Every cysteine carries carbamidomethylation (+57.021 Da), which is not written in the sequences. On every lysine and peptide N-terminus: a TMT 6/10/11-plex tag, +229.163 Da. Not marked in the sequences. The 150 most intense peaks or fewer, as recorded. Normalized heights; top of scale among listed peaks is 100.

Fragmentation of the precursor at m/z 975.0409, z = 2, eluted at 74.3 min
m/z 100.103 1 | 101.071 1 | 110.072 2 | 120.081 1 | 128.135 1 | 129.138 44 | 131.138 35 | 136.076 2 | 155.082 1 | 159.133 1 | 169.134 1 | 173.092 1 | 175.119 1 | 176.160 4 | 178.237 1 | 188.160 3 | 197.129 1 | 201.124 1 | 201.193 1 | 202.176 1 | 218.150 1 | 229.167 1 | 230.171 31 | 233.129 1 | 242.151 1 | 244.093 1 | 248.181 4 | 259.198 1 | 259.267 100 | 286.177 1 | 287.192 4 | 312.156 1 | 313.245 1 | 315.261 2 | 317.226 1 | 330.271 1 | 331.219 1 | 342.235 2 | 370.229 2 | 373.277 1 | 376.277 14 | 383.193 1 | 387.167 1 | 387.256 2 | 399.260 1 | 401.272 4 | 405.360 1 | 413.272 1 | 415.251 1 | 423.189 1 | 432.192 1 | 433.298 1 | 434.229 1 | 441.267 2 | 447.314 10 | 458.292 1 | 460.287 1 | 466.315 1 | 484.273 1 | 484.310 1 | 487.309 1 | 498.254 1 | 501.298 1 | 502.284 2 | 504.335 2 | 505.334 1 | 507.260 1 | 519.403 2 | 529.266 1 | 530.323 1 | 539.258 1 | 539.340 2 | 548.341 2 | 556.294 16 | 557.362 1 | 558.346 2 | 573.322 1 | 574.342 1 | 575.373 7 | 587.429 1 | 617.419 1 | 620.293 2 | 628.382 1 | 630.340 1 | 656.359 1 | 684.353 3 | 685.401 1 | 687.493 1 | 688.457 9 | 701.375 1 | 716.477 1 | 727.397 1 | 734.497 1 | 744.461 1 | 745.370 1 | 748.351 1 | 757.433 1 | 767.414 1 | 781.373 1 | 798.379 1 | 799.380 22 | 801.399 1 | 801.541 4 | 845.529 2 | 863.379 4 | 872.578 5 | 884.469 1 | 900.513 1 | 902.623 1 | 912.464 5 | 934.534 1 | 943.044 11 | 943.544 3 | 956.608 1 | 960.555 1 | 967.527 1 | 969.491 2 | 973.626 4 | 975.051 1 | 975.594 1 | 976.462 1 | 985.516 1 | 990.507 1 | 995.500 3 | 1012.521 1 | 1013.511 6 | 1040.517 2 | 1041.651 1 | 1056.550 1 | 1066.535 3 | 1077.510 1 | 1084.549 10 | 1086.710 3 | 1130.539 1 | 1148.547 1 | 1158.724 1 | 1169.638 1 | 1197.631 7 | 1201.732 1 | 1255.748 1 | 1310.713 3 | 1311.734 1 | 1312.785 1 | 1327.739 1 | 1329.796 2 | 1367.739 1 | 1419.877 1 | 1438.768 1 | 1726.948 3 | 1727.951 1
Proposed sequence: GM[Oxidation]ADQDITAILQAK (prob. 0.99)
Mods: oxidation on M2
Molecular formula: C78[13C]8H147N19[15N]2O27S
Calculated mass: 1948.0705 Da
Share of listed intensity explained: 56%
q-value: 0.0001
Taxon: Bacillus subtilis
Observed mass: 1948.067 Da
Ion assignments: y1 +K 376.28 | y2 +A 447.31 | y3 +Q 575.37 | y4 +L 688.46 | y5 +I 801.54 | y6 +A 872.58 | y8 +IT 1086.71 | y9 +D 1201.73 | y10 +Q 1329.80 | b1 +G 287.19 | b2 +M[Oxidation] 434.23 | b4 +AD 620.29 | b5 +Q 748.35 | b6 +D 863.38 | b8 +IT 1077.51 | b9 +A 1148.55 | y3-H2O 557.36 | y3-NH3 558.35 | y7-NH3 956.61 | b2-CH4SO 370.23 | b3-CH4SO 441.27 | b4-CH4SO 556.29 | b5-CH4SO 684.35 | b6-CH4SO 799.38 | b7-CH4SO 912.46 | b8-CH4SO 1013.51 | b9-CH4SO 1084.55 | b9-H2O 1130.54 | b10-CH4SO 1197.63 | b11-CH4SO 1310.71 | b12-CH4SO 1438.77 | a1 259.20 | prec-CH4SO++ 943.04 | prec++ 975.05 | Imm-Q 101.07 | tag ion 230.17 | reporter ion 128.14 | reporter ion 129.14 | reporter ion 131.14 | prec-CH4SO++ 13C 943.54

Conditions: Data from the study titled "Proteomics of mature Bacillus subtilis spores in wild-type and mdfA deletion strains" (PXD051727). Species of origin: Bacillus subtilis PY79. Experimental condition: strain: PY79; material: mature spores; extract: high pH reversed-phase peptide fraction; fraction: 4. The proteins underwent trypsin digestion. MS/MS acquired on Orbitrap Fusion.